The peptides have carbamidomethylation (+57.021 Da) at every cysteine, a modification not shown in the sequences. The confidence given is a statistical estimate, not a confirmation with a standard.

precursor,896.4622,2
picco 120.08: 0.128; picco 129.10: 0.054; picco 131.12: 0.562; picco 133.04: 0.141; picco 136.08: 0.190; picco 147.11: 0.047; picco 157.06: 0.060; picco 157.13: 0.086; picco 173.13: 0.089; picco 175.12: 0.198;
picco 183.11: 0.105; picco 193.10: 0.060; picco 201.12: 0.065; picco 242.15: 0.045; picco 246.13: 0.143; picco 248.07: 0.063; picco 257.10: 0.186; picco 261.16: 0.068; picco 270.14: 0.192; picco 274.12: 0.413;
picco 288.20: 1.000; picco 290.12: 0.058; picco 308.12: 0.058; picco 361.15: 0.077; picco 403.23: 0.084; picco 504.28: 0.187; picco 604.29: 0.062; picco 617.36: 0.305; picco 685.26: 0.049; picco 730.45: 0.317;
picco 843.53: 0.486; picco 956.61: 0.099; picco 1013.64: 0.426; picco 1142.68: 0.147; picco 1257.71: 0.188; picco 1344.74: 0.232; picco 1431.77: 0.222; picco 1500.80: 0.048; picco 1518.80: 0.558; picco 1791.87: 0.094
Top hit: LCSSSDEGILLLTDLR [99%]
Mods: only the fixed ones; Molecular formula: C75H130N20O28S; Calculated monoisotopic mass: 1790.9084 Da; Error: +0.8 ppm; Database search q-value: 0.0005; Precursor neutral mass: 1790.910 Da
Assignments:
y2	288.20
y14	1518.80
y7	843.53
y9	1013.64
b2	274.12
y6	730.45
y5	617.36
y12	1344.74
y13	1431.77
y1	175.12
y11	1257.71
y4	504.28
y10	1142.68
a2	246.13
C(cam) immonium	133.04
y8	956.61
y3	403.23
b3	361.15
internal-CS	248.07
y14-H2O	1500.80

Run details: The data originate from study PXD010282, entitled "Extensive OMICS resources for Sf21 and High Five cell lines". Species listed for the study: Spodoptera frugiperda and Trichoplusia ni. Experimental condition: strain: Sf21; material: cells; extract: tryptic peptides, high pH reversed-phase prefractionated; method: MaxQuant Andromeda peak list, HCD FTMS. The protease here was trypsin. Note that fragments of known charge are reported as if singly charged.